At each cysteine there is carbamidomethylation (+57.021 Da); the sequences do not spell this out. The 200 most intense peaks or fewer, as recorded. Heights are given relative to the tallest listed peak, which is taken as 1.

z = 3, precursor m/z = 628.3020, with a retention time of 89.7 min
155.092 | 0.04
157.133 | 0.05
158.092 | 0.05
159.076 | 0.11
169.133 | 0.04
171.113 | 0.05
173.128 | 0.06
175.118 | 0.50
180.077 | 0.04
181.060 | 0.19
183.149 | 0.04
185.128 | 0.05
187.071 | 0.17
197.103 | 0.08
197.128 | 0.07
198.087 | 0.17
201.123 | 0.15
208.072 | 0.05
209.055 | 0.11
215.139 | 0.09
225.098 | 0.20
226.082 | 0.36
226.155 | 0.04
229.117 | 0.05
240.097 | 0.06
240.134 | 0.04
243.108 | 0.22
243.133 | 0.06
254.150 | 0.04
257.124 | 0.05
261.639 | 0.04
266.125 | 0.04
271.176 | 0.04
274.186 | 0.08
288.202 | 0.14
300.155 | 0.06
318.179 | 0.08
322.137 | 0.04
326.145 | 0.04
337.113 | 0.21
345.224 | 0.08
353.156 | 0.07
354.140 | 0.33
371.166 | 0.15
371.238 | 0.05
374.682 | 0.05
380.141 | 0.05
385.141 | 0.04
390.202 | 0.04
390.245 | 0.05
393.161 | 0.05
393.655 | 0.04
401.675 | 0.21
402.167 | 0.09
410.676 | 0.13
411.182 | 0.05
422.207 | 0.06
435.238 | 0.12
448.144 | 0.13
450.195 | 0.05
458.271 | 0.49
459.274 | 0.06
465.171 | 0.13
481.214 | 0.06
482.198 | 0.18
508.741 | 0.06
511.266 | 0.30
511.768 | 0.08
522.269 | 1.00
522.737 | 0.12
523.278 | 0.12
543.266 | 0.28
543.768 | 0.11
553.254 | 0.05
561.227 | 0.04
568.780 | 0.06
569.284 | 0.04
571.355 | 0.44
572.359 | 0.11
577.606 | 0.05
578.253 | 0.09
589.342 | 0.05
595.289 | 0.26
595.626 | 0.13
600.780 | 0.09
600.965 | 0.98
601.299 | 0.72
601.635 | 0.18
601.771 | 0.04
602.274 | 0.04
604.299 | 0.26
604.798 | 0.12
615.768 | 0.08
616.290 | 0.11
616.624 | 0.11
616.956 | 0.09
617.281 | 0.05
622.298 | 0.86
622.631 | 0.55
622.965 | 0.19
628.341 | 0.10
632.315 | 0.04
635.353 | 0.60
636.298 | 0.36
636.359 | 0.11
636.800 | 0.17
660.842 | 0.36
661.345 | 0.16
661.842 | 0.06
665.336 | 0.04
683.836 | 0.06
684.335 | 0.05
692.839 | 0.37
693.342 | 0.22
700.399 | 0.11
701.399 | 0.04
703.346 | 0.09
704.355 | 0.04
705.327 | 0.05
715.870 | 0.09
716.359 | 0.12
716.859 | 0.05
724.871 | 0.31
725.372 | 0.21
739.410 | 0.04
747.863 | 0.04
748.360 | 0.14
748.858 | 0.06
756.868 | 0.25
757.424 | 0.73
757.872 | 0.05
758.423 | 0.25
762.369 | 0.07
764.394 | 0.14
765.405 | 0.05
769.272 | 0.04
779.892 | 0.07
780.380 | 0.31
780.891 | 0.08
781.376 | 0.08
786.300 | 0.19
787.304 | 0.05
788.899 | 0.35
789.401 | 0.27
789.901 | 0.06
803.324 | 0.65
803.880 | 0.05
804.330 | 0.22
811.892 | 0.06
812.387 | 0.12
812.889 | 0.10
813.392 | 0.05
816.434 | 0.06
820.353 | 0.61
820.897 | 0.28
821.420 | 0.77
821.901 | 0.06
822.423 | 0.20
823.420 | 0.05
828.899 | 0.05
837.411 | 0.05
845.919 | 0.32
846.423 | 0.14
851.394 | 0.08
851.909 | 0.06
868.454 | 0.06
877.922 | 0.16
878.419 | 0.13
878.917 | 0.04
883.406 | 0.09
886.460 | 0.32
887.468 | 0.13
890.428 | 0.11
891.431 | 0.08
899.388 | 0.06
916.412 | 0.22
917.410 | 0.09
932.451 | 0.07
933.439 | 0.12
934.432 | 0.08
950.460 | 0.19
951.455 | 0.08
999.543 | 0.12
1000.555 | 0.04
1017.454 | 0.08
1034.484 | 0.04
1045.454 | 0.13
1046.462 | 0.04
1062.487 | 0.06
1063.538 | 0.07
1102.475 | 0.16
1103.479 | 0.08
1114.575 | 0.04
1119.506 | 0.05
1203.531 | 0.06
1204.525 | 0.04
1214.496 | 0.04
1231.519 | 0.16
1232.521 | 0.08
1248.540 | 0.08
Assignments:
y1 +R 175.12
y2 +L 288.20
y3 +M(+15.99) 435.24
y4 +S 522.27
y4^2+ 261.64
y5 +I 635.35
y5^2+ 318.18
y6 +E 764.39
y7 +G 821.42
y8 +E 950.46
y9 +L 1063.54
y10^2+ +D(+21.98) 600.78
y11^2+ +A 636.30
y12^2+ +L 692.84
y13^2+ +Q 756.87
y14^2+ +Q 820.90
y15^2+ +N 877.92
b2 +QN 243.11
b3 +Q 371.17
b7 820.35
b8 +L 933.44
b9 +E 1062.49
b10 +G 1119.51
b11 +E 1248.54
y1-NH3 158.09
y2-NH3 271.18
y3-CH4SO 371.24
y4-CH4SO 458.27
y5-CH4SO 571.36
y6-CH4SO 700.40
y8-CH4SO 886.46
y8-H2O 932.45
y9-CH4SO 999.54
y10-CH4SO^2+ 568.78
y11-CH4SO^2+ 604.30
y12-CH4SO^2+ 660.84
y12-H2O^2+ 683.84
y13-CH4SO^2+ 724.87
y13-H2O^2+ 747.86
y13-NH3^2+ 748.36
y14-CH4SO^2+ 788.90
y14-H2O^2+ 811.89
y14-NH3^2+ 812.39
y15-CH4SO^2+ 845.92
b2-H2O 225.10
b2-NH3 226.08
b3-H2O 353.16
b3-NH3 354.14
b4-H2O 481.21
b4-NH3 482.20
b6-H2O 665.34
b7-NH3 803.32
b8-NH3 916.41
b9-NH3 1045.45
b10-NH3 1102.48
b11-NH3 1231.52
a9 1034.48
prec-H2O^3+ 622.30
int LA-CO 157.13
int EG-CO 159.08
int IS-CO 173.13
int LA 185.13
int EG 187.07
int IS 201.12
int LE-CO 215.14
int LE 243.13
int QQ 257.12
int LEG 300.16
int LAD(+21.98) 322.14
int D(+21.98)LE 380.14
int QLAD(+21.98) 450.20
y4-CH4SO iso1 459.27
y10-CH4SO^2+ iso1 569.28
y5-CH4SO iso1 572.36
y11-CH4SO^2+ iso1 604.80
prec-H2O^3+ iso1 622.63
prec-H2O^3+ iso2 622.97
y5 iso1 636.36
y11^2+ iso1 636.80
y12-CH4SO^2+ iso1 661.35
y12-CH4SO^2+ iso2 661.84
y12-H2O^2+ iso1 684.34
y12^2+ iso1 693.34
y6-CH4SO iso1 701.40
y13-CH4SO^2+ iso1 725.37
y13-NH3^2+ iso1 748.86
y14-CH4SO^2+ iso1 789.40
y14-CH4SO^2+ iso2 789.90
b7-NH3 iso1 804.33
y14-NH3^2+ iso1 812.89
y14-NH3^2+ iso2 813.39
y7 iso1 822.42
y7 iso2 823.42
y15-CH4SO^2+ iso1 846.42
y15^2+ iso1 878.42
y15^2+ iso2 878.92
y8-CH4SO iso1 887.47
b8-NH3 iso1 917.41
y8 iso1 951.46
y9-CH4SO iso1 1000.56
b9-NH3 iso1 1046.46
b10-NH3 iso1 1103.48
b11-NH3 iso1 1232.52
Sequences that fit: {"QNQQLADLEGEISM(+15.99)LR plus a sodium ion in place of a proton (+21.982 Da), site not determined": "highly likely, 90%"}

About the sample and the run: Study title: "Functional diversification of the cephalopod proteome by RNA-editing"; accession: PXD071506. The study covers Homo sapiens and Doryteuthis pealeii. The enzyme used for digestion was trypsin. Acquisition: HCD on Orbitrap Exploris 480.